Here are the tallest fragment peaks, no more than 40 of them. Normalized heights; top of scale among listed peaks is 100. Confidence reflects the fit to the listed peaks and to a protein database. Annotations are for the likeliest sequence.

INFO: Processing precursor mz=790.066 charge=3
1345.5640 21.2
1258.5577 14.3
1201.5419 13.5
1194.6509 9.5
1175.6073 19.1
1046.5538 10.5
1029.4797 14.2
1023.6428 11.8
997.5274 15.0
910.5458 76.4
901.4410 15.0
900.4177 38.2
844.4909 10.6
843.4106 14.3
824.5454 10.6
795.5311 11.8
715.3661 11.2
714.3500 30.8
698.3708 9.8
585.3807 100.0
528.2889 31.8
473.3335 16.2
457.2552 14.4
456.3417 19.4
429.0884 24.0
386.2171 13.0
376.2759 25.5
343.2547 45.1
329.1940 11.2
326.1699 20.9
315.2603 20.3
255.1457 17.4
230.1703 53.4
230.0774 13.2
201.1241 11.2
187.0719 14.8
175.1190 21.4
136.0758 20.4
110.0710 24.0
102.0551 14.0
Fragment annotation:
175.12: y1 +R
329.19: y3 +GP
386.22: y4 +G
457.26: y5 +A
528.29: y6 +A
714.35: y8 +GE
843.41: y9 +E
900.42: y10 +G
1029.48: y11 +E
1345.56: y15
343.25: b1 +(+229.16)-L
456.34: b2 +L
585.38: b3 +E
795.53: b5 +PL
910.55: b6 +D
1023.64: b7 +L
255.15: y2-NH3
315.26: a1
187.07: EG internal
201.12: LS internal
230.08: GGD internal
326.17: PLD internal
102.06: imm(E)
230.17: tag ion
Best hit: (+229.16)-LLEPLDLSGGDEGEGEAAGGPR (very high)
Bond coverage: 15 of 21; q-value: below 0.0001; Neutral mass: 2367.176 Da; Residues whose order the peaks leave open: P4-L5, S8-D11, G15-E16, G20-P21

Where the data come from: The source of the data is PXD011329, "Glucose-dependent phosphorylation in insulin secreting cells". The sample comes from Rattus norvegicus. Experimental condition: strain: INS-1E; material: cell lysate; medium: Krebs-Ringer bicarbonate HEPES buffer; multiplexed conditions: high glucose 16.7 mM and low glucose 2.5 mM at 5, 30 and 60 min. enzyme=trypsin. MS instrument: LTQ Orbitrap Elite.